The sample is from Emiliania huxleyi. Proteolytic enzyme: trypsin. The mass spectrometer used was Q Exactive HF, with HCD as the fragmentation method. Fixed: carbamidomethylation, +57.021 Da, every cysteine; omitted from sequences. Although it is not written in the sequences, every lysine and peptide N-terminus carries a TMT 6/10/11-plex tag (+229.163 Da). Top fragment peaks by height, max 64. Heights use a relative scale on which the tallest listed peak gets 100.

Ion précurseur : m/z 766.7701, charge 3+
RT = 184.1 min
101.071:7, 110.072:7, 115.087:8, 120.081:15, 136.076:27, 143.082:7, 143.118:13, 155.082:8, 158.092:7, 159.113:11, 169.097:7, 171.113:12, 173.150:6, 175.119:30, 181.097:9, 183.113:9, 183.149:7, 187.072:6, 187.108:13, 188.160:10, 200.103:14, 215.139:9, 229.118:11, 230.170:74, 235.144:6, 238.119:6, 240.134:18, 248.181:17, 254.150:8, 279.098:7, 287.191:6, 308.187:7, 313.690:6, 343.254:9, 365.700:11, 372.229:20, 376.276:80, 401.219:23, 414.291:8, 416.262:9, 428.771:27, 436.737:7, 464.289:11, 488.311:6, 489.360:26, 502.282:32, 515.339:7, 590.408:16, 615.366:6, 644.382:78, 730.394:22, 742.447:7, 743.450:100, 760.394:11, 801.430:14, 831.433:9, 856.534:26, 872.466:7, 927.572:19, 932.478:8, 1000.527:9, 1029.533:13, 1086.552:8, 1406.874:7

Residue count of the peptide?
20 residues.

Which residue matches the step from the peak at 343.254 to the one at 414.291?
A gap of 71.037 fits alanine (A), residue mass 71.037.

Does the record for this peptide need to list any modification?
None.

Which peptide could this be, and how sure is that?
IATEVIAVSVGPTASQEQLR (99%)

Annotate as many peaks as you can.
  175.119 y1
  416.262 y3
  760.394 y6
  831.433 y7
  932.478 y8
  1029.533 y9
  1086.552 y10
  343.254 b1
  414.291 b2
  515.339 b3
  644.382 b4
  743.450 b5
  856.534 b6
  927.572 b7
  158.092 y1-NH3
  254.150 int(VGP)
  101.071 imm. Q
  230.170 whole tag

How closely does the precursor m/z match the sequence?
Expected m/z 766.7671; deviation +4.0 ppm.